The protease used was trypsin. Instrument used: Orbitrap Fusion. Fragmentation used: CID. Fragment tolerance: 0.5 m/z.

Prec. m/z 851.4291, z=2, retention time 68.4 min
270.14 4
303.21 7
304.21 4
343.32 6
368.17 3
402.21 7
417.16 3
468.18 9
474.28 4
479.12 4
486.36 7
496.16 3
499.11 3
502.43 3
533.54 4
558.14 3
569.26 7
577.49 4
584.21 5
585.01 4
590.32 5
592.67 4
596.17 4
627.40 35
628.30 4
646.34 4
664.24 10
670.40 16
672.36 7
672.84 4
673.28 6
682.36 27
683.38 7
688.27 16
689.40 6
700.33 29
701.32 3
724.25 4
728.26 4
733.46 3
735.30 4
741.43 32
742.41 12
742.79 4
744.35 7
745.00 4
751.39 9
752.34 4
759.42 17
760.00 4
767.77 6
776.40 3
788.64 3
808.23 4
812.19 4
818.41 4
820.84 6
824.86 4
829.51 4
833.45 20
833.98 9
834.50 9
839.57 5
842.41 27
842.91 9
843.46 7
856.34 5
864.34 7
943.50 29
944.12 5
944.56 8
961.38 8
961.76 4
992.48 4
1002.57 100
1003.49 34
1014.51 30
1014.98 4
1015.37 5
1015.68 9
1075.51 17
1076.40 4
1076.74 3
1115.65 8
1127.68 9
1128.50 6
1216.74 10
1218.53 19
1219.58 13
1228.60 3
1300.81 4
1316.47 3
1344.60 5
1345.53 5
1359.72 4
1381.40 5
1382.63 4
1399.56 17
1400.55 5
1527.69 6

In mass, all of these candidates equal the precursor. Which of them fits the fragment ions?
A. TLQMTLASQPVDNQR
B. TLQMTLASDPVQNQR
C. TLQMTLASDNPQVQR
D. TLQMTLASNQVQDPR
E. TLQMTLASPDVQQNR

C fits best. Matches among the b and y ions: 16 for A, 17 for B, 20 for C, 13 for D and 13 for E.

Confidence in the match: 0.99
Explained peaks: y2 (303.21); b3 (343.32); y3 (402.21); b4 (474.28); y5 (627.40); y5 iso1 (628.30); b6-18 (670.40); b6 (688.27); b6 iso1 (689.40); y6 (741.43); y13^2+ (744.35); b7 (759.42); a8 (818.41); b8-17 (829.51); parent-18^2+ (842.41); y7 (856.34); y8 (943.50); b9 (961.38); y9 (1014.51); b10 (1075.51); b10 iso1 (1076.40); y10 (1127.68); y10 iso1 (1128.50); y11 (1228.60); y12 (1359.72); b13 (1399.56); b13 iso1 (1400.55); b14 (1527.69)